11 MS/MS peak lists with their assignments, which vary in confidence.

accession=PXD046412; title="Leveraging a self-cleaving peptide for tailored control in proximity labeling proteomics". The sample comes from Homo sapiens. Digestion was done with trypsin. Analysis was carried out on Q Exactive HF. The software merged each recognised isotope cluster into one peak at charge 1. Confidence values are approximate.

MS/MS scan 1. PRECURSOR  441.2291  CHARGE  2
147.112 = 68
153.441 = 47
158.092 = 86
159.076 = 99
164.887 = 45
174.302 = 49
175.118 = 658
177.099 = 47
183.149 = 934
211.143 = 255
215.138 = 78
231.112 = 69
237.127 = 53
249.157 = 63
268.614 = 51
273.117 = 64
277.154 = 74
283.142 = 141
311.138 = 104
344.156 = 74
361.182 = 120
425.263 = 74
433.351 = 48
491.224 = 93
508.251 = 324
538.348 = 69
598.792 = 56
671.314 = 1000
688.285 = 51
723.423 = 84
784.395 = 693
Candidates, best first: unassigned

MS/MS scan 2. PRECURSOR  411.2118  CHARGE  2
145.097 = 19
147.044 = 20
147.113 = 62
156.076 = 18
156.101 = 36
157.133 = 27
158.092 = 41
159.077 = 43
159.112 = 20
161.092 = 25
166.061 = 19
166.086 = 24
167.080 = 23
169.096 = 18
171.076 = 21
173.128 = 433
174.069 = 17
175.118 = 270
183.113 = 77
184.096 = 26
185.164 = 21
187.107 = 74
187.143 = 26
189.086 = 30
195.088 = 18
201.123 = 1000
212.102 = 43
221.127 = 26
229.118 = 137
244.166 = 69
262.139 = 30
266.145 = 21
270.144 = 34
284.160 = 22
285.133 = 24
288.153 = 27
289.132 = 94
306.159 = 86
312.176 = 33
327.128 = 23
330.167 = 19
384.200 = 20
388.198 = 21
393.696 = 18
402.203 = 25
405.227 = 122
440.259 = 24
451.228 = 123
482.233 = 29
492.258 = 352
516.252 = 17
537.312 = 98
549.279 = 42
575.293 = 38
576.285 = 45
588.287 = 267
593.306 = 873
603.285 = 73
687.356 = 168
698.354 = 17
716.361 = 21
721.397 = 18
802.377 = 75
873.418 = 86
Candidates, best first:
1. DLTSVMR, highly likely, 90%
Fragment ions:
m/z 158.092: y1-NH3+
m/z 159.112: int SV-CO
m/z 161.092: int TS-CO
m/z 169.096: int SV-H2O
m/z 171.076: int TS-H2O
m/z 175.118: y1+
m/z 187.107: int SV
m/z 189.086: int TS
m/z 201.123: a2+
m/z 229.118: b2+
m/z 288.153: y5-H2O++
m/z 289.132: y2-NH3+
m/z 306.159: y2+
m/z 330.167: b3+
m/z 388.198: y3-NH3+
m/z 402.203: precursor-H2O++
m/z 405.227: y3+
m/z 492.258: y4+
m/z 575.293: y5-H2O+
m/z 576.285: y5-NH3+
m/z 593.306: y5+

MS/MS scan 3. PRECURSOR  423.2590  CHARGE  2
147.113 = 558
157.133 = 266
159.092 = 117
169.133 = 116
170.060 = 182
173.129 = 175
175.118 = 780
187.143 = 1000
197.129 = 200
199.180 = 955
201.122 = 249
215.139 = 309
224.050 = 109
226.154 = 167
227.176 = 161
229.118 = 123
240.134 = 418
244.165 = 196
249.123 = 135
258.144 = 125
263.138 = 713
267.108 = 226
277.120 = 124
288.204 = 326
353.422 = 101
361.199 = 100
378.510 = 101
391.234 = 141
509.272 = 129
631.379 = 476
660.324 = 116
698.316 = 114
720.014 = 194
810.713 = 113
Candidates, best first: unassigned

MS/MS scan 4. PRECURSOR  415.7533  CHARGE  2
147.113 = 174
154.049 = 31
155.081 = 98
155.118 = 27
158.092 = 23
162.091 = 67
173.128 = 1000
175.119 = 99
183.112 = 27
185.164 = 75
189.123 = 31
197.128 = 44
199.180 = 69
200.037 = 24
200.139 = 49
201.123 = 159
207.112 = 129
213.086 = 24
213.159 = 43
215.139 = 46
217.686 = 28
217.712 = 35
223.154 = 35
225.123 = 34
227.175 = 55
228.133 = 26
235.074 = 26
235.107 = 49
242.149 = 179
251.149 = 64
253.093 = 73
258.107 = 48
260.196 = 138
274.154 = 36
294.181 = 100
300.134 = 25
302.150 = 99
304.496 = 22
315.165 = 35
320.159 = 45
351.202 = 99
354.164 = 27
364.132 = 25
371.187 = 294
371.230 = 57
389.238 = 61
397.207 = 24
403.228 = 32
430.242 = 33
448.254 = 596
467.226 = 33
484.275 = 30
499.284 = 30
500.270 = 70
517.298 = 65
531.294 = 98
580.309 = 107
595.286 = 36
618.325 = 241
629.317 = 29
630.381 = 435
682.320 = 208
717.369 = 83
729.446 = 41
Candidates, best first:
1. TVLQELK, highly likely, 90%
Fragment ions:
m/z 147.113: y1+
m/z 173.128: a2+
m/z 183.112: b2-H2O+
m/z 201.123: b2+
m/z 260.196: y2+
m/z 371.230: y3-H2O+
m/z 389.238: y3+
m/z 484.275: int LQEL
m/z 499.284: y4-H2O+
m/z 500.270: y4-NH3+
m/z 517.298: y4+
m/z 630.381: y5+
m/z 729.446: y6+

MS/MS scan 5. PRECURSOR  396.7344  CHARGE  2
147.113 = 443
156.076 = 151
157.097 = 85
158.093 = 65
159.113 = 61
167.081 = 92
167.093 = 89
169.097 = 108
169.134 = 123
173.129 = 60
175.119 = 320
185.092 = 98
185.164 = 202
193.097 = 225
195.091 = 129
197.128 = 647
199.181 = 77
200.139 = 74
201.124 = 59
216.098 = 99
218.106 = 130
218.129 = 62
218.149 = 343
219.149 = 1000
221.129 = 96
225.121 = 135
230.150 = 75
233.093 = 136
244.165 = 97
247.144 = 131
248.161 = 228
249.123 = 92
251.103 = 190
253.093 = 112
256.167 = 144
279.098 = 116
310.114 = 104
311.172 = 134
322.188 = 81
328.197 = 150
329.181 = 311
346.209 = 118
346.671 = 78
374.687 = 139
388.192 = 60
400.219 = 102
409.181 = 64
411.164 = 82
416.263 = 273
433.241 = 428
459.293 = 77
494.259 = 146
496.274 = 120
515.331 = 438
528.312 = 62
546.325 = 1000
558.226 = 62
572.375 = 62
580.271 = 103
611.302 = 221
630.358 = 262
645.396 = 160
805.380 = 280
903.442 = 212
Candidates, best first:
1. FVLSQAK, highly likely, 95%
Fragment ions:
m/z 147.113: y1+
m/z 200.139: y2-H2O+
m/z 201.124: y2-NH3+
m/z 218.149: y2+
m/z 219.149: a2+
m/z 247.144: b2+
m/z 328.197: y3-H2O+
m/z 329.181: y3-NH3+
m/z 346.209: y3+
m/z 400.219: int LSQA
m/z 433.241: y4+
m/z 528.312: y5-H2O+
m/z 546.325: y5+
m/z 645.396: y6+

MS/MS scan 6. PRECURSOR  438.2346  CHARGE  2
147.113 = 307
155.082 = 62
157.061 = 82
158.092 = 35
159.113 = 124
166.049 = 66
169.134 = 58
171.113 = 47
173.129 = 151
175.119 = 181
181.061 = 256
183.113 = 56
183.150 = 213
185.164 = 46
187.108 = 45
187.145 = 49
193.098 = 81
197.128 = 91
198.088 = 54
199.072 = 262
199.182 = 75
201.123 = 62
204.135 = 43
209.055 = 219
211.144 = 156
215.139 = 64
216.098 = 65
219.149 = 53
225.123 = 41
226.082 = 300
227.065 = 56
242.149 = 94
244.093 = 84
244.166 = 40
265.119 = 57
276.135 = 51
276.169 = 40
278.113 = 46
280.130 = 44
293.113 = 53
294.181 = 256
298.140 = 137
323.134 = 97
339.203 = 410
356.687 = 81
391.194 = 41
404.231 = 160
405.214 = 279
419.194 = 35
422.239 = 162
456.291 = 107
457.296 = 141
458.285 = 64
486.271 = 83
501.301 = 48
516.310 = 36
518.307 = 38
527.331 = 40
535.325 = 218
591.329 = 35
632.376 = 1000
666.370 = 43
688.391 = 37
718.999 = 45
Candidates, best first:
1. ENPLQFK, highly likely, 85%
Fragment ions:
m/z 147.113: y1+
m/z 216.098: a2+
m/z 226.082: b2-H2O+
m/z 227.065: b2-NH3+
m/z 244.093: b2+
m/z 276.169: y2-H2O+
m/z 294.181: y2+
m/z 323.134: b3-H2O+
m/z 339.203: int PLQ
m/z 404.231: y3-H2O+
m/z 405.214: y3-NH3+
m/z 422.239: y3+
m/z 486.271: int PLQF
m/z 535.325: y4+
m/z 632.376: y5+

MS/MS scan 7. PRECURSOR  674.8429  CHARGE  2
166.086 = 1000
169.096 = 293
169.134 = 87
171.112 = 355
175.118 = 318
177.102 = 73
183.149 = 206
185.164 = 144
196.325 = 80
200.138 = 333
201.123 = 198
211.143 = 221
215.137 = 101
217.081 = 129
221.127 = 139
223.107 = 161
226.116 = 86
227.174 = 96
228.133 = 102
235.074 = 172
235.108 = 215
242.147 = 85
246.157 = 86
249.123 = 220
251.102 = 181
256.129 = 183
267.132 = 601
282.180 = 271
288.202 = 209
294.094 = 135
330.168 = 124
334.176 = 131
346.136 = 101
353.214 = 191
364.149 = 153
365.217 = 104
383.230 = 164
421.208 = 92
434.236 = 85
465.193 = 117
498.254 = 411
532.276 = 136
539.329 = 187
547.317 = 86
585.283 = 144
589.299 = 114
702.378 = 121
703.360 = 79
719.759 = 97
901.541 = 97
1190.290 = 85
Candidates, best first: unassigned

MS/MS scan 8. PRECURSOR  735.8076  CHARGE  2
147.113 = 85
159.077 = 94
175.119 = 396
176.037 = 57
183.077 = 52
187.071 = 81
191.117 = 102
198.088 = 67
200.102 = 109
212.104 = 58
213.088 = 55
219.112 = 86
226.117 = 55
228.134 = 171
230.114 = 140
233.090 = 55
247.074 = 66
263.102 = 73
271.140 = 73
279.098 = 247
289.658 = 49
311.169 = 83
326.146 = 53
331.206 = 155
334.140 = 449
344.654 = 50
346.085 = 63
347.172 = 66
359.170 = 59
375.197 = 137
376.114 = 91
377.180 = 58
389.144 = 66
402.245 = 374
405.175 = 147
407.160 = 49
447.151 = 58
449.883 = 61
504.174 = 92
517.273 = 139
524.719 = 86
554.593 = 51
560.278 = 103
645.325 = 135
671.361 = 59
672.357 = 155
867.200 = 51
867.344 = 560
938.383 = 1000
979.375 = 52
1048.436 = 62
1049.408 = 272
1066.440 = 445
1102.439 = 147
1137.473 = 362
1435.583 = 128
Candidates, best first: no confident match

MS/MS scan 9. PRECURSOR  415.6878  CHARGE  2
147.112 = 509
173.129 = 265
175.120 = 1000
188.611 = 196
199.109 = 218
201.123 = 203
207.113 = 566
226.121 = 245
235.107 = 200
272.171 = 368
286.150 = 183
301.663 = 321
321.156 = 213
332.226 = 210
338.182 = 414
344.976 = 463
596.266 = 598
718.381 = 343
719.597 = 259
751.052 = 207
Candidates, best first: no peptide assigned

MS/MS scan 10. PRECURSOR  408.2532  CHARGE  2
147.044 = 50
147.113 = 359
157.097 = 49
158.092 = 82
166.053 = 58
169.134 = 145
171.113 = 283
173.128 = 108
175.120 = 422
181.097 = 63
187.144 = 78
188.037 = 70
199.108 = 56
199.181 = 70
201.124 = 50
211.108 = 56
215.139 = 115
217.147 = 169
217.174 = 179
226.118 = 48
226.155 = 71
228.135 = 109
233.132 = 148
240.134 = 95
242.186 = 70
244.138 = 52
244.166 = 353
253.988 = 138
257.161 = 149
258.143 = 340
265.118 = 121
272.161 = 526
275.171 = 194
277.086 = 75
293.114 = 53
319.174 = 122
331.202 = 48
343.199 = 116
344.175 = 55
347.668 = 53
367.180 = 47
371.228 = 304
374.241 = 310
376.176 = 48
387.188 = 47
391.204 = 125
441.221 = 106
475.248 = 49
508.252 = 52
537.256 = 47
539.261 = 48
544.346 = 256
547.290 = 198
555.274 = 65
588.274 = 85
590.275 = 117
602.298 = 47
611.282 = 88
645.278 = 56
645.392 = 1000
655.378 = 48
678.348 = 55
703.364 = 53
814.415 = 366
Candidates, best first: no confident match

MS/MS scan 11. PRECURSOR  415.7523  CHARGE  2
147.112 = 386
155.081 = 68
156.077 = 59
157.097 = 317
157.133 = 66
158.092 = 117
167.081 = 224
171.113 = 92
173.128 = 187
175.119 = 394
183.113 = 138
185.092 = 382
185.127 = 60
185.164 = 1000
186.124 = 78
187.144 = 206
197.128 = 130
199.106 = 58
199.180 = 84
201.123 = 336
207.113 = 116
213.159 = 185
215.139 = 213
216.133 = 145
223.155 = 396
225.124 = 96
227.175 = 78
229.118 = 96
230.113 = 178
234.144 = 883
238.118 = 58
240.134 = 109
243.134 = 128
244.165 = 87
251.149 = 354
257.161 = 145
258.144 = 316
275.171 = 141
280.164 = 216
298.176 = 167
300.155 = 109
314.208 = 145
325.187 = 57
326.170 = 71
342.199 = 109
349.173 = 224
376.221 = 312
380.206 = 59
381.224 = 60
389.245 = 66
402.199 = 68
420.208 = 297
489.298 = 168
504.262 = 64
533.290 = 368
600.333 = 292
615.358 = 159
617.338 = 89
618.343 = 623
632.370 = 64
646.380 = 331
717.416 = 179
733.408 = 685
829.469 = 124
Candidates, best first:
1. LVELTQK, highly likely, 95%
Fragment ions:
m/z 147.112: y1+
m/z 185.164: a2+
m/z 213.159: b2+
m/z 257.161: y2-H2O+
m/z 258.144: y2-NH3+
m/z 275.171: y2+
m/z 314.208: a3+
m/z 342.199: b3+
m/z 376.221: y3+
m/z 489.298: y4+
m/z 600.333: y5-H2O+
m/z 618.343: y5+
m/z 717.416: y6+